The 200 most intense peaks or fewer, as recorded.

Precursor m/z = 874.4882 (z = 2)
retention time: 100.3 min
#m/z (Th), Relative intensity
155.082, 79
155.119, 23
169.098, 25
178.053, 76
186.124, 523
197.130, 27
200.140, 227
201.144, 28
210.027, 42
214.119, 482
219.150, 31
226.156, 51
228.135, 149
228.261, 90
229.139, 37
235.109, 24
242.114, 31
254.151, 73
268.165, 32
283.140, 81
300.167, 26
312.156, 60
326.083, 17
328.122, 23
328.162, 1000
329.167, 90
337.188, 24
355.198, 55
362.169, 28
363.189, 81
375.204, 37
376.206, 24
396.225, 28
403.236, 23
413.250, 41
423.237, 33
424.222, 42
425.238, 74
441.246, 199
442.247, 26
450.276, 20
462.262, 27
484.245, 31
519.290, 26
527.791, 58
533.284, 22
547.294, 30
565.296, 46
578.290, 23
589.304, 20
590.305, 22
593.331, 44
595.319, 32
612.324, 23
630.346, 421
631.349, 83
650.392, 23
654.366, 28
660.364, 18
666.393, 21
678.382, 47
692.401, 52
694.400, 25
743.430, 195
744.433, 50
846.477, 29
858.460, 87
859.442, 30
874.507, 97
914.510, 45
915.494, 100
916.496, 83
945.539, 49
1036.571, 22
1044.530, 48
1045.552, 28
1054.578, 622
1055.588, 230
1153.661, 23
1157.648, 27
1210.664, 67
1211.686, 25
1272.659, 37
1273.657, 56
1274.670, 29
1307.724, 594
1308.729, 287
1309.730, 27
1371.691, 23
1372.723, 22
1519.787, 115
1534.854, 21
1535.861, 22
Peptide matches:
  (cam)-GVNLPGVPVDLPAVSEK (70%)
Peaks accounted for:
ion	m/z
y3	363.189
y4	462.262
y6	630.346
y7	743.430
y8	858.460
y10	1054.578
y10 2+	527.791
y11	1153.661
y12	1210.664
y13	1307.724
y13 2+	654.366
y15	1534.854
b2	214.119
b3	328.162
b4	441.246
b6	595.319
b7	694.400
y10-H2O	1036.571
b4-H2O	423.237
b4-NH3	424.222
b6-NH3	578.290
a2	186.124
a3	300.167
a4	413.250
a7	666.393
int. PG	155.082
int. PA	169.098
int. VP	197.130
int. NL-CO	200.140
int. NL	228.135
int. PGV	254.151
int. LPG	268.165
int. PVD	312.156
int. PAVS	355.198
int. PVDL	425.238
int. PGVPVD	565.296
int. PVDLPA	593.331
int. NL-CO isotope	201.144
int. NL isotope	229.139
b3 isotope	329.167
b4 isotope	442.247
y6 isotope	631.349
y7 isotope	744.433
y10 isotope	1055.588
y13 isotope	1308.729
y13 2nd isotope	1309.730
y15 isotope	1535.861

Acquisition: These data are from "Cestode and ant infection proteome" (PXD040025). Taxon: Temnothorax nylanderi. Protease used: trypsin. The fragmentation method was HCD, and the measurements were made on Q Exactive HF.